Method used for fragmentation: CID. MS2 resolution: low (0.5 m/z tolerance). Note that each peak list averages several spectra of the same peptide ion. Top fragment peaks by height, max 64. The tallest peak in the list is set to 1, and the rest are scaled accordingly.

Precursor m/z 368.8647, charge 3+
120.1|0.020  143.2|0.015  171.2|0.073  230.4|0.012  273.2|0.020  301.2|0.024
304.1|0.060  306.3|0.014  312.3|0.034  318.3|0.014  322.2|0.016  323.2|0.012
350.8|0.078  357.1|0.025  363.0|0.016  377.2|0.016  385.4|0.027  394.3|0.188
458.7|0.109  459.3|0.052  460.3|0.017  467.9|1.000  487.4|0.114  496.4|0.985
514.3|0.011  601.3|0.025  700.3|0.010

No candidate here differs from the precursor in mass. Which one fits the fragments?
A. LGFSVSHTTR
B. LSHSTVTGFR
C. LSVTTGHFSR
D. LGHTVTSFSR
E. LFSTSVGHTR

A

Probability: 0.99
Ions assigned: y(5) = 601.3 | y(6)^2+ +V = 350.8 | y(7)^2+ +S = 394.3 | y(8)^2+ +F = 467.9 | y(8)^3+ = 312.3 | y(9)^2+ +G = 496.4 | b(2) +LG = 171.2 | y(7)-H2O^2+ = 385.4 | y(8)-H2O^2+ = 458.7 | y(9)-H2O^2+ = 487.4 | immonium F = 120.1